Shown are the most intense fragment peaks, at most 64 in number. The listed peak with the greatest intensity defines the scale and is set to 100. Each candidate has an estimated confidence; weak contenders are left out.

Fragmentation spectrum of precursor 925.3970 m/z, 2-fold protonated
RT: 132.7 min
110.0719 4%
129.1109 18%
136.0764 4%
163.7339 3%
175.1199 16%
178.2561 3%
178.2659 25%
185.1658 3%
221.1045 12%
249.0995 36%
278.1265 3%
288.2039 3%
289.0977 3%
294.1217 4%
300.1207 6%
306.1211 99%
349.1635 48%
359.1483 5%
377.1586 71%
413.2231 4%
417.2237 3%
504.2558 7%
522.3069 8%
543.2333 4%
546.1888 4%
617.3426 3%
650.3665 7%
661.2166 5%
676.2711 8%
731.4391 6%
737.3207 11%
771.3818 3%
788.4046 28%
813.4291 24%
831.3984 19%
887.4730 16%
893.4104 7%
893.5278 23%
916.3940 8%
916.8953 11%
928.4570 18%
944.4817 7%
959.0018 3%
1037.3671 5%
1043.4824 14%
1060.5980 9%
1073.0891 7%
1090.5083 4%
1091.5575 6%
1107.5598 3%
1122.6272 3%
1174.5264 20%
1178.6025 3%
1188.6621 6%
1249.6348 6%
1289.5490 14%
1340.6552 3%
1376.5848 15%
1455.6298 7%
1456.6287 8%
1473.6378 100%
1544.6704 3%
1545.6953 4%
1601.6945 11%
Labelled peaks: y(1) +R 175.1199 | y(2) +L 288.2039 | y(4) +SF 522.3069 | y(5) +Q 650.3665 | y(6) +Y 813.4291 | y(7) +D 928.4570 | y(8) +D 1043.4824 | y(9) +M 1174.5264 | y(10) +D 1289.5490 | y(11) +S 1376.5848 | y(12) +P 1473.6378 | y(12)(2+) 737.3207 | y(13) +A 1544.6704 | y(14) +G 1601.6945 | b(2) +[Gln->pyro-Glu]-QH 249.0995 | b(3) +G 306.1211 | b(4) +A 377.1586 | b(7) +PSD 676.2711 | b(10) +MDD 1037.3671 | y(12)-H2O 1455.6298 | b(3)-NH3 289.0977 | b(4)-H2O 359.1483 | b(6)-H2O 543.2333 | a(2) 221.1045 | a(3) 278.1265 | a(4) 349.1635 | prec-H2O(2+) 916.3940 | int. PSD 300.1207 | int. PSDMD 546.1888 | int. PSDMDD 661.2166 | imm(H) 110.0719 | imm(Y) 136.0764 | prec-H2O(2+) 13C 916.8953 | y(12)-H2O 13C 1456.6287
Candidates, best first:
1. [Gln->pyro-Glu]-QHGAPSDMDDYQSFLR [99%]
Elemental formula: C79H112N22O28S
Precursor mass error: +3.1 ppm
Share of listed intensity explained: 72%
Bonds covered: 13 of 15
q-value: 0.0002
Protein match: Malate synthase G (glcB, Q2KE51)
Residues whose order the peaks leave open: Q1-H2, S13-F14

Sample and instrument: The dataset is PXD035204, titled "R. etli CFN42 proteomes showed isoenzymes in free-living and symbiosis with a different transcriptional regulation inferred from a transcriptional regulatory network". Sample source (organism): Rhizobium etli CFN 42. The sample: strain: CFN42; material: bacteroids from root nodules; setting: symbiosis with Phaseolus vulgaris; time: 18 days post-inoculation. Digestion enzyme: trypsin. The fragmentation method was HCD, and the measurements were made on LTQ.